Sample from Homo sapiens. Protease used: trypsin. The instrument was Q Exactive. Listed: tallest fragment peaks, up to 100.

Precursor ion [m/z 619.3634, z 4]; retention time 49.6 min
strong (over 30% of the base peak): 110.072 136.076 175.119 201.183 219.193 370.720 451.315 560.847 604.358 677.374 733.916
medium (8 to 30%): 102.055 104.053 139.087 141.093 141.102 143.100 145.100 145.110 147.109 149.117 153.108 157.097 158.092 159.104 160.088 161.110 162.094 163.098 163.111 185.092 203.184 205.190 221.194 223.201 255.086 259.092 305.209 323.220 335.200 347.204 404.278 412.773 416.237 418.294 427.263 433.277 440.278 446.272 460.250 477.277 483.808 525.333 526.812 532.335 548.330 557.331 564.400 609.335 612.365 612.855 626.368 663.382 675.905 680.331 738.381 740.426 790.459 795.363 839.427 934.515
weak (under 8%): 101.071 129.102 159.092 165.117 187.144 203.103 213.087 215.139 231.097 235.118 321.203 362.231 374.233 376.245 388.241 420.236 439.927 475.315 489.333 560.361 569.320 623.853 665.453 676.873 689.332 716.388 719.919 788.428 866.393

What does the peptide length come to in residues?
A total of 13 residues.

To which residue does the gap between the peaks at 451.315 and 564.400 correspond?
The difference is 113.085, which corresponds to leucine or isoleucine (L/I), residue mass 113.084.

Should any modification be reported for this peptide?
Yes; an iTRAQ 8-plex tag on the N-terminus, an iTRAQ 8-plex tag on K2 and an iTRAQ 8-plex tag on K13.

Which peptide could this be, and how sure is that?
[iTRAQ8plex]-QK[iTRAQ8plex]TEEELLETTLK[iTRAQ8plex] - 99%

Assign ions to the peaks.
- 101.071: imm(Q)
- 102.055: imm(E)
- 305.209: tag ion
- 433.277: b(1)
- 451.315: y(1)
- 483.808: b(3)^2
- 548.330: b(4)^2
- 564.400: y(2)
- 612.855: b(5)^2
- 665.453: y(3)
- 677.374: b(6)^2
- 733.916: b(7)^2
- 790.459: b(8)^2

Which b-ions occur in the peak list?
b1, b3, b4, b5, b6, b7 and b8.

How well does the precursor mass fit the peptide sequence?
The mass error is -6.6 ppm, as the calculated m/z is 619.3675.

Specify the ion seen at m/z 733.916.
Ion: b(7)^2. m/z: 733.916. Corresponds to the first 7 residues (QKTEEEL), charge 2+.

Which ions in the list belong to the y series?
y1, y2 and y3.